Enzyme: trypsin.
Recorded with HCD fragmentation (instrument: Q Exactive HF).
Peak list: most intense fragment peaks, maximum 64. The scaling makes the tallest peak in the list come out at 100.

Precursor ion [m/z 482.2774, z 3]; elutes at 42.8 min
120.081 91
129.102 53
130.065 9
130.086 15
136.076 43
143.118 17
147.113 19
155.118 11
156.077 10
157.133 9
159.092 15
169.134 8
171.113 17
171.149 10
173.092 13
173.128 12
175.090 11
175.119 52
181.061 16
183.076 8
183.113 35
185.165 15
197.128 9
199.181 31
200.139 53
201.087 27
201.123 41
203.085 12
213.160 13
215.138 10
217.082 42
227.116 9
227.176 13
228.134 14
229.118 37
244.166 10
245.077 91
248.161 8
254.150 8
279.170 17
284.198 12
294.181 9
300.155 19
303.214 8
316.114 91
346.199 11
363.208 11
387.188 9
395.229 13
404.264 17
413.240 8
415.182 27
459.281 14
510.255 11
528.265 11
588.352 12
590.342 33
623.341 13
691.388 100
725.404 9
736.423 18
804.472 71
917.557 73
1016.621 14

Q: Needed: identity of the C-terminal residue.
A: R (arginine).

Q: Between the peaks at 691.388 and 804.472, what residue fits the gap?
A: gap=113.084; residue=leucine or isoleucine (L/I); residue mass=113.084

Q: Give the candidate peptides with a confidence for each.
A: IDEAVLITWTKR
How sure: almost certain

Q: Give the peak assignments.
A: 691.388 = y5, 316.114 = internal-DEA, 917.557 = y7, 804.472 = y6, 175.119 = y1, 201.123 = a2, 229.118 = b2, 590.342 = y4, 415.182 = internal-DEAV, 300.155 = internal-EAV, 736.423 = b7-H2O, 404.264 = y3, 159.092 = Imm-W, 459.281 = y7++, 1016.621 = y8, 623.341 = b6-H2O, 284.198 = internal-AVL, 346.199 = y5++, 510.255 = b5-H2O, 528.265 = b5, 413.240 = internal-EAVL, 303.214 = y2

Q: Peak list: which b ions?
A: b2 and b5.

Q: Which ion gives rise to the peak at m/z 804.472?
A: The annotation at m/z 804.472 is y6, which stands for the last 6 residues (ITWTKR), charge 1+.

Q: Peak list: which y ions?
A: y1, y2, y3, y4, y5, y6, y7 and y8.

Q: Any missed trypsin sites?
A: Total missed: 1 (after K11).